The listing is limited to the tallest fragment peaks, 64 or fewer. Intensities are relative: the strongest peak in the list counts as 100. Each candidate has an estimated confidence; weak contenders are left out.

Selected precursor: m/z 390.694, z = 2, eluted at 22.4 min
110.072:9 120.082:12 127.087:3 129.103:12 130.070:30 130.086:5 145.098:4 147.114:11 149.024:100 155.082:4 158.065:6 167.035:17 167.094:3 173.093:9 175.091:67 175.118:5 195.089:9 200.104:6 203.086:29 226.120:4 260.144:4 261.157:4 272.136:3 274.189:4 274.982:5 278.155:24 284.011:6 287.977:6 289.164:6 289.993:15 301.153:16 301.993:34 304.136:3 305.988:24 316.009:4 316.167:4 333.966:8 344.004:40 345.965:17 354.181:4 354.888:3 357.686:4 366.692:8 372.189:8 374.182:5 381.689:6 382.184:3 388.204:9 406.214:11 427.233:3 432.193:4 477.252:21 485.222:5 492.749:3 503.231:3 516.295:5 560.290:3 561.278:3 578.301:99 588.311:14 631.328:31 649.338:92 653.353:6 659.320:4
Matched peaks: 147.114 y1+, 278.155 y2+, 406.214 y3+, 477.252 y4+, 578.301 y5+, 649.338 y6+, 203.086 b2+, 304.136 b3+, 503.231 b5+, 129.103 y1-H2O+, 130.086 y1-NH3+, 260.144 y2-H2O+, 388.204 y3-H2O+, 560.290 y5-H2O+, 561.278 y5-NH3+, 631.328 y6-H2O+, 316.167 y6-H2O++, 485.222 b5-H2O+, 175.091 a2+, 381.689 precursor-H2O++, 382.184 precursor-NH3++, 145.098 internal AT-CO, 155.082 internal AT-H2O, 173.093 internal AT, 200.104 internal AQ, 301.153 internal TAQ, 372.189 internal ATAQ, 432.193 internal TAQM
Candidate sequences:
* MATAQMK (0.99)
Modified residues: none; Formula: C31H57N9O10S2; Intensity explained: 54%; Bonds covered: 6 of 6; Order not fixed by the main ion series: none

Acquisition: The sample material stems from Homo sapiens. Fragmentation mode: HCD.